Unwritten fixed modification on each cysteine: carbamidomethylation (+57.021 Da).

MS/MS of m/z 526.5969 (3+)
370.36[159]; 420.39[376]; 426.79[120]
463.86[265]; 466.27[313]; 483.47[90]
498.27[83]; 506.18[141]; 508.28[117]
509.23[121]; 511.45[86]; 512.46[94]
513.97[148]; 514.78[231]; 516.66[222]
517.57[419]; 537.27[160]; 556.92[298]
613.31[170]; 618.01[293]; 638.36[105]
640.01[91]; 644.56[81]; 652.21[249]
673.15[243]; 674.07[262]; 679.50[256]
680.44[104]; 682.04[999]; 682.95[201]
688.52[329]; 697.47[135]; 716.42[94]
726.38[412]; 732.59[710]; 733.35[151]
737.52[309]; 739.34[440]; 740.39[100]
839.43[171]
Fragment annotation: 370.36 (y_6++); 420.39 (b_8++); 426.79 (y_7++); 463.86 (b_9++); 466.27 (y_3); 483.47 (y_8++); 537.27 (y_4); 556.92 (b_11++); 613.31 (b_6); 638.36 (b_12++); 640.01 (y_11++); 652.21 (y_5); 697.47 (y_12++); 726.38 (b_7); 732.59 (y_13++); 739.34 (y_6); 740.39 (y_6 M+1); 839.43 (b_8)
Match: LADPSELLSDAYQR - 0.99
Chemical formula: C68H108N18O25
Error: -2.8 ppm
Explained intensity: 47%
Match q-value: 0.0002
Observed mass: 1576.769 Da

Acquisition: Biological source: Magallana gigas. Sample conditions: material: gill mitochondria; extract: phosphoprotein-enriched mitochondrial proteins. Protease used: trypsin. Fragment masses are of low resolution, good to about 0.5 m/z.